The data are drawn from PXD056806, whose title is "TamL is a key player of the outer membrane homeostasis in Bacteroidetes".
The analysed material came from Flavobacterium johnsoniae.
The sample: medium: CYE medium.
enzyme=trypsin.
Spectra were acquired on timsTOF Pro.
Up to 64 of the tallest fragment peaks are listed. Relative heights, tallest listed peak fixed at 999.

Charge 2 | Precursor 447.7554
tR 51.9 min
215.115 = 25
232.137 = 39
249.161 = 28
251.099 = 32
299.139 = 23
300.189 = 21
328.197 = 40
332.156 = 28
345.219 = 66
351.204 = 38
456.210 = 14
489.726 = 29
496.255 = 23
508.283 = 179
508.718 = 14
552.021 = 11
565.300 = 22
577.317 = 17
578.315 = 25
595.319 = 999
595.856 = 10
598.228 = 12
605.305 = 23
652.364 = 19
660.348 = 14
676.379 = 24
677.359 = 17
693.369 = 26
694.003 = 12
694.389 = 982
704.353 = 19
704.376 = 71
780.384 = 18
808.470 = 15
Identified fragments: 215.115 [y2-NH3], 232.137 [y2], 251.099 [int SY], 300.189 [b3], 328.197 [y3-NH3], 345.219 [y3], 508.283 [y4], 577.317 [y5-H2O], 595.319 [y5], 676.379 [y6-H2O], 677.359 [y6-NH3], 694.389 [y6]
Ranked matches:
  SLVSYLGR	near certain, 99%
Formula: C40H67N11O12 | Precursor error: -0.9 ppm | Backbone bonds with an ion: 5 of 7 | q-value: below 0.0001